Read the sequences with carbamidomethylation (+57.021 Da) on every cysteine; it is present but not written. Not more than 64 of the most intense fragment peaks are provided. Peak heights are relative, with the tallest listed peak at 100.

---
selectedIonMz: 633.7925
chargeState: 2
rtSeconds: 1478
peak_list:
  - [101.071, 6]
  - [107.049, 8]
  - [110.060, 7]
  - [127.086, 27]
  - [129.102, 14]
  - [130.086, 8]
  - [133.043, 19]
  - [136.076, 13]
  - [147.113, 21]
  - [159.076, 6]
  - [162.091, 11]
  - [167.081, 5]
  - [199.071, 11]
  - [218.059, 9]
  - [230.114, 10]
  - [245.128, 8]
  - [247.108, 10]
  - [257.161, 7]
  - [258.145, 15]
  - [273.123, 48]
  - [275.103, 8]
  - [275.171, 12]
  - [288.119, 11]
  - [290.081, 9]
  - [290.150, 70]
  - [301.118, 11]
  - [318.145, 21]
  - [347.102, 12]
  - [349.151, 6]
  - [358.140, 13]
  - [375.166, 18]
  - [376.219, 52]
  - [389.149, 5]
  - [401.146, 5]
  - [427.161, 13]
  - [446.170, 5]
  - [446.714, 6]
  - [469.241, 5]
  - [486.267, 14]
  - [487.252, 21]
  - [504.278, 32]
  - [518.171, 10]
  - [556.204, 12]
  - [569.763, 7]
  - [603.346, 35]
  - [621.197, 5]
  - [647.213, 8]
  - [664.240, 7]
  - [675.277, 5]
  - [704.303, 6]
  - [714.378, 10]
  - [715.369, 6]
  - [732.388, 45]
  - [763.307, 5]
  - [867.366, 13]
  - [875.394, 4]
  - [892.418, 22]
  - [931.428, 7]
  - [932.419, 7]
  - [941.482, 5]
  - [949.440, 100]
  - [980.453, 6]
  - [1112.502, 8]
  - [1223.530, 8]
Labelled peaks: 101.071 -> Imm-Q; 127.086 -> a1; 129.102 -> y1-H2O; 130.086 -> y1-NH3; 133.043 -> Imm-C(cam); 136.076 -> Imm-Y; 147.113 -> y1; 218.059 -> int(GC); 230.114 -> int(QT); 257.161 -> y2-H2O; 258.145 -> y2-NH3; 275.171 -> y2; 290.081 -> int(CE); 290.150 -> a2; 301.118 -> b2-NH3; 318.145 -> b2; 347.102 -> int(GCE); 358.140 -> b3-NH3; 375.166 -> b3; 376.219 -> y3; 389.149 -> int(CEV); 446.170 -> int(GCEV); 446.714 -> y7 2+; 486.267 -> y4-H2O; 487.252 -> y4-NH3; 504.278 -> y4; 518.171 -> b4-NH3; 603.346 -> y5; 647.213 -> b5-NH3; 664.240 -> b5; 714.378 -> y6-H2O; 715.369 -> y6-NH3; 732.388 -> y6; 763.307 -> b6; 875.394 -> y7-NH3; 892.418 -> y7; 931.428 -> y8-H2O; 932.419 -> y8-NH3; 949.440 -> y8; 1112.502 -> y9
Top hit: [+26.0157]-QYGCEVQTQK
Confidence in the match: high, 85%
Calculated monoisotopic mass: 1265.5710 Da
Error: -0.5 ppm
Share of listed intensity explained: 76%
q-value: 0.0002
Stretches of unproven order: none

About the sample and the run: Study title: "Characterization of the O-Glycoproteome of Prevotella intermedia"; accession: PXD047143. The sample originates from Prevotella intermedia ATCC 25611 = DSM 20706. The sample: strain: ATCC 25611. Protease: trypsin. The peptides were measured on Orbitrap Fusion Lumos.